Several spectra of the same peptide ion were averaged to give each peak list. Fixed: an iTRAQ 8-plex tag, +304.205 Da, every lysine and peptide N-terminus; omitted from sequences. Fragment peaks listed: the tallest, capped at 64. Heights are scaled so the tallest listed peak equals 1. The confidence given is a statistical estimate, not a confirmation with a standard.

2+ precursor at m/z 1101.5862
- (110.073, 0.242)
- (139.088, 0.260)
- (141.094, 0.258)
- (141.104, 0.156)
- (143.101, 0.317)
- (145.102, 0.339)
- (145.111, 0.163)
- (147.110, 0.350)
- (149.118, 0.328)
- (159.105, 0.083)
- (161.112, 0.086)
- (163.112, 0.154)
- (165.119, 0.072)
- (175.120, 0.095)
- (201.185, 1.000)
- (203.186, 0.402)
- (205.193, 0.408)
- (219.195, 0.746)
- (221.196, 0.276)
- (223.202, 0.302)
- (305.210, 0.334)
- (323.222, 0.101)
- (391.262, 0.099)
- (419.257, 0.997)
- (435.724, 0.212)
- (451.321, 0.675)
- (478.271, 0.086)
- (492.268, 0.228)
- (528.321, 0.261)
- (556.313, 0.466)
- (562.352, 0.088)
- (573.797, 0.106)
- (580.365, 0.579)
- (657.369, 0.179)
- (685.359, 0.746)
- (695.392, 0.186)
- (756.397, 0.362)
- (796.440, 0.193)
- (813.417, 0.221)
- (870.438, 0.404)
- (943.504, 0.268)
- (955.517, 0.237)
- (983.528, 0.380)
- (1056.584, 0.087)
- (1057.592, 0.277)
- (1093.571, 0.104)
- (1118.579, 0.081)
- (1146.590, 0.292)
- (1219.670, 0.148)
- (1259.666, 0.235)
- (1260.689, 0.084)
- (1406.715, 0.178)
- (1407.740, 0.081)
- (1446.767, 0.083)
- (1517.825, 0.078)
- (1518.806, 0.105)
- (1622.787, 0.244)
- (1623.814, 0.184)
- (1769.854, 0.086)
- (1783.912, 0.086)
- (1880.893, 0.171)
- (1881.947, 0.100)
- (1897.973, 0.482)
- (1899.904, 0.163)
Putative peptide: NHEAGGIYLFTDEK (0.99)
Theoretical neutral mass: 2201.1578 Da
Share of listed intensity explained: 55%
Bonds covered: 13 of 13
Protein: Putative monooxygenase YdhR (ydhR, P0ACX3)
Location: 47-60
Species: Escherichia coli
Order taken from the database: none
Assigned peaks:
- (110.073, 0.242) Imm-H
- (139.088, 0.260) unknown
- (141.094, 0.258) unknown
- (141.104, 0.156) unknown
- (143.101, 0.317) unknown
- (145.102, 0.339) unknown
- (145.111, 0.163) unknown
- (147.110, 0.350) unknown
- (149.118, 0.328) unknown
- (159.105, 0.083) unknown
- (161.112, 0.086) unknown
- (163.112, 0.154) unknown
- (165.119, 0.072) unknown
- (175.120, 0.095) unknown
- (201.185, 1.000) unknown
- (203.186, 0.402) unknown
- (205.193, 0.408) unknown
- (219.195, 0.746) unknown
- (221.196, 0.276) unknown
- (223.202, 0.302) unknown
- (305.210, 0.334) intact tag
- (323.222, 0.101) unknown
- (391.262, 0.099) a1
- (419.257, 0.997) b1
- (435.724, 0.212) unknown
- (451.321, 0.675) y1
- (478.271, 0.086) unknown
- (492.268, 0.228) b7++
- (528.321, 0.261) a2
- (556.313, 0.466) b2
- (562.352, 0.088) y2-H2O
- (573.797, 0.106) b8++
- (580.365, 0.579) y2
- (657.369, 0.179) a3
- (685.359, 0.746) b3
- (695.392, 0.186) y3
- (756.397, 0.362) b4
- (796.440, 0.193) y4
- (813.417, 0.221) b5
- (870.438, 0.404) b6
- (943.504, 0.268) y5
- (955.517, 0.237) a7
- (983.528, 0.380) b7
- (1056.584, 0.087) y6
- (1057.592, 0.277) unknown
- (1093.571, 0.104) unknown
- (1118.579, 0.081) a8
- (1146.590, 0.292) b8
- (1219.670, 0.148) y7
- (1259.666, 0.235) b9
- (1260.689, 0.084) b9 M+1
- (1406.715, 0.178) b10
- (1407.740, 0.081) b10 M+1
- (1446.767, 0.083) y10
- (1517.825, 0.078) y11
- (1518.806, 0.105) y11 M+1
- (1622.787, 0.244) b12
- (1623.814, 0.184) b12 M+1
- (1769.854, 0.086) unknown
- (1783.912, 0.086) y13
- (1880.893, 0.171) unknown
- (1881.947, 0.100) unknown
- (1897.973, 0.482) unknown
- (1899.904, 0.163) unknown

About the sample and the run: The origin of the sample is Escherichia coli. The data were collected using HCD fragmentation.